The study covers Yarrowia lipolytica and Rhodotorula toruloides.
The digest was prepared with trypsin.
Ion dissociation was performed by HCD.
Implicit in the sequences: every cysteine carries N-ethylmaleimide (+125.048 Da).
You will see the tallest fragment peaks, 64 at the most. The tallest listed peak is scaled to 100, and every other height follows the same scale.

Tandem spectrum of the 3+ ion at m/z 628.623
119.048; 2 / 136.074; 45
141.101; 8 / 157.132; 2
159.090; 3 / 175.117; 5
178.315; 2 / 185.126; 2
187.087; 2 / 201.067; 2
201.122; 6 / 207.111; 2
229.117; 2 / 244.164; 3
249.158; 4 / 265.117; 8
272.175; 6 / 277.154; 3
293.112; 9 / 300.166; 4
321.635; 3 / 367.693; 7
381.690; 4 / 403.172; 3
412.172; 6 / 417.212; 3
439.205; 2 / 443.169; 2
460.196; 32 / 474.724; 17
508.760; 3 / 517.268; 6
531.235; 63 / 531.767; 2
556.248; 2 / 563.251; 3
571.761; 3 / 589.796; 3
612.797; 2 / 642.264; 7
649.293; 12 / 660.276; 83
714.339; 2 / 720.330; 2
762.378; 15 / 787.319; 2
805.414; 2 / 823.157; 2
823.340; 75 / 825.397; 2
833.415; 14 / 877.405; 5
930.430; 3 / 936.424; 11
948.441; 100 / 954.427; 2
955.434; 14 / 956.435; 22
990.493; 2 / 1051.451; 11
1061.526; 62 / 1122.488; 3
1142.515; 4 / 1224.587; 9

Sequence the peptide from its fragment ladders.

Converting the precursor at m/z 628.623 (3+) to neutral mass gives 1882.847 Da.

y series, C-terminal end first, starting from the mass of water plus a proton (19.018):
y1 175.117: +156.099 = R
y2 403.172: +228.055 = C(+125.05)
y3 460.196: +57.024 = G
y4 531.235: +71.039 = A
y5 660.276: +129.041 = E
y6 823.340: +163.064 = Y
y7 936.424: +113.084 = L/I
y8 1051.451: +115.027 = D
y9 1122.488: +71.037 = A
Step from the last y ion to MH+: 761.37 = an open gap

With a proton (1.007) as the starting point, the b ladder from the N-terminus reads:
b? 649.293: +648.286 = an open gap
b? 762.378: +113.085 = L/I
b? 833.415: +71.037 = A
b? 948.441: +115.026 = D
b? 1061.526: +113.085 = L/I
b? 1224.587: +163.061 = Y

So far the sequence reads [gap 648.286]LADLYEAGCR, with masses in place of the unread parts. L stands for leucine or isoleucine, which have the same mass.

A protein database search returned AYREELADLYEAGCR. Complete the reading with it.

The gap of 648.286 is AYREE, calculated 648.287.
Whole peptide: calculated 1882.852 Da, measured 1882.847.

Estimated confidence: secure, 99%
Identified fragments: 175.12 -> y1 | 403.17 -> y2 | 460.20 -> y3 | 531.24 -> y4 | 660.28 -> y5 | 823.34 -> y6 | 412.17 -> y6++ | 936.42 -> y7 | 1051.45 -> y8 | 1122.49 -> y9 | 649.29 -> b5 | 762.38 -> b6 | 381.69 -> b6++ | 833.42 -> b7 | 417.21 -> b7++ | 948.44 -> b8 | 474.72 -> b8++ | 1061.53 -> b9 | 1224.59 -> b10 | 612.80 -> b10++ | 443.17 -> y3-NH3 | 642.26 -> y5-H2O | 321.64 -> y5-H2O++ | 930.43 -> b8-H2O | 207.11 -> a2 | 805.41 -> a7 | 157.13 -> LA-CO internal | 185.13 -> LA internal | 201.12 -> DL-CO internal | 229.12 -> DL internal | 249.16 -> LY-CO internal | 265.12 -> YE-CO internal | 277.15 -> LY internal | 293.11 -> YE internal | 136.07 -> immonium Y